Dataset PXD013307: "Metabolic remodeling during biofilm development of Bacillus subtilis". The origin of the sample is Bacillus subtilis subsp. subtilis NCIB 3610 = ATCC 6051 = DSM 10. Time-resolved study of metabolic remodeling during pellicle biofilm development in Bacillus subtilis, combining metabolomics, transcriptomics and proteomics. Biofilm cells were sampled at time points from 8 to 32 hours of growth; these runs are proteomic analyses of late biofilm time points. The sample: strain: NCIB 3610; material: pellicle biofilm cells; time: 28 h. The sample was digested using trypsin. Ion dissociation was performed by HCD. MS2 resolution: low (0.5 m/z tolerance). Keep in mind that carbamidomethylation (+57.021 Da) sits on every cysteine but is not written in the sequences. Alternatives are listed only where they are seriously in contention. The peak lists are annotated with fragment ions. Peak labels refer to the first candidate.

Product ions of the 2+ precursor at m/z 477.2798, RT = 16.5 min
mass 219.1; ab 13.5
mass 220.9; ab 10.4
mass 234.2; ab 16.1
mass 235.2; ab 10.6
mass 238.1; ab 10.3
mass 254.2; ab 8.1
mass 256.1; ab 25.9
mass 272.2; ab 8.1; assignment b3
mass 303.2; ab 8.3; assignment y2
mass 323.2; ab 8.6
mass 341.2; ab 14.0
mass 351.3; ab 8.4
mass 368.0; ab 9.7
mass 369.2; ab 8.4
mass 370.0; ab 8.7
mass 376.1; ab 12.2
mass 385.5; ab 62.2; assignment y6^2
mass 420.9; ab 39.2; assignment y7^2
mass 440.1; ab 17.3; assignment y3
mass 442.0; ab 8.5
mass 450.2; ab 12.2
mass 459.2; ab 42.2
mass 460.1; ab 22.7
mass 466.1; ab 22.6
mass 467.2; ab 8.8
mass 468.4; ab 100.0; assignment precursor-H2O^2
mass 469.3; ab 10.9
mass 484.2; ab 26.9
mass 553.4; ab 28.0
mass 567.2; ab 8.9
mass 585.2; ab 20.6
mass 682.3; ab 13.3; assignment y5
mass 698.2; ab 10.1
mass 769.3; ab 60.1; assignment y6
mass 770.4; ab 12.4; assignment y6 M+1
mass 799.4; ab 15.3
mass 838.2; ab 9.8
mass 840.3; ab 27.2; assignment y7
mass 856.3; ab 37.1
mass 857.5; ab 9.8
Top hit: LASELHKR 99%
Formula: C41H72N14O12
Monoisotopic mass: 952.5454 Da
Error: -0.4 ppm
Matched intensity: 43%
Bond coverage: 5 of 7
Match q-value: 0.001
Neutral mass: 952.545 Da
Stretches of unproven order: E4-L5, K7-R8